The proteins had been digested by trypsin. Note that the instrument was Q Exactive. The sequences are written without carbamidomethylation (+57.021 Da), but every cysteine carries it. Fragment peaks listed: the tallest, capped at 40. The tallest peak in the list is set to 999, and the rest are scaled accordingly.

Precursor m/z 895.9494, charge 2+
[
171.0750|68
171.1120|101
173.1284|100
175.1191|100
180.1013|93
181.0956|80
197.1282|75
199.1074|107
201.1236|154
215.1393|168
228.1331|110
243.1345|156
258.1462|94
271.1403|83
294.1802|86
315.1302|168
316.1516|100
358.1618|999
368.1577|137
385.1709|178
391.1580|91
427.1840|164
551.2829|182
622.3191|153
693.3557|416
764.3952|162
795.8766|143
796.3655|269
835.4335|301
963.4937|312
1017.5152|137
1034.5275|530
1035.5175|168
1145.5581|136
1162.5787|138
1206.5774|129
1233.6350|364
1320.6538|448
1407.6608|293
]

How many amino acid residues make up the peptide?
Number of residues: 17.

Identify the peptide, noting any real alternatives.
IEDLSAQAQAAAAEQFK, almost certain, 99%

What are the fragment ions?
173.1284 is LS-CO internal, 201.1236 is LS internal, 215.1393 is a_2, 243.1345 is b_2, 271.1403 is AQA internal, 294.1802 is y_2, 316.1516 is DLS internal, 358.1618 is b_3, 551.2829 is y_4, 622.3191 is y_5, 693.3557 is y_6, 764.3952 is y_7, 835.4335 is y_8, 963.4937 is y_9, 1034.5275 is y_10, 1145.5581 is y_11-NH3, 1162.5787 is y_11, 1233.6350 is y_12, 1320.6538 is y_13

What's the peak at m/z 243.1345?
The peak at m/z 243.1345 is b_2: the first 2 residues (IE), charge 1+.

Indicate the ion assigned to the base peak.
The signal at m/z 358.1618 corresponds to b_3, namely the first 3 residues (IED), charge 1+.

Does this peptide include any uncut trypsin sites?
Missed cleavages: none.